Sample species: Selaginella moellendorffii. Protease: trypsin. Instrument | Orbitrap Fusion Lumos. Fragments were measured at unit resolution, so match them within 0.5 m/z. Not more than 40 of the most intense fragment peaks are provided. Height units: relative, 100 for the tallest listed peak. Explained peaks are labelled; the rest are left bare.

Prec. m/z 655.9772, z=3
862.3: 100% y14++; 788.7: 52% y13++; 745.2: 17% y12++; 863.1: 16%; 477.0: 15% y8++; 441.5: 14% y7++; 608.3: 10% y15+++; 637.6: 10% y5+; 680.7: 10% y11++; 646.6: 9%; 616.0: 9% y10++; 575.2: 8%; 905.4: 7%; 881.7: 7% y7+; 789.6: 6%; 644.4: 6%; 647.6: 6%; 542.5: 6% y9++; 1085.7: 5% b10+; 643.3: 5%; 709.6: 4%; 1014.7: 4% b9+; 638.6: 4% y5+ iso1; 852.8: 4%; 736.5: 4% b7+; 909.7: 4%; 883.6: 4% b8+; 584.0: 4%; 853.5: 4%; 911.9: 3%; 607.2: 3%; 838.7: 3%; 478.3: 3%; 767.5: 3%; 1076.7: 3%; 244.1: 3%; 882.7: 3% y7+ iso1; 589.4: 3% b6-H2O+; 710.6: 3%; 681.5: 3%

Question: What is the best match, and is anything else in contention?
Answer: {"SGVFSEEFMAPFPHVER": "99%"}

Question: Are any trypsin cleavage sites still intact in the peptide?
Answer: None.

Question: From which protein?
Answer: Uncharacterized protein (SELMODRAFT_156635, D8SMA1), residues 173 to 189 (other genes whose proteins hold it: 1).

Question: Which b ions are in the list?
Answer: b7, b8, b9 and b10.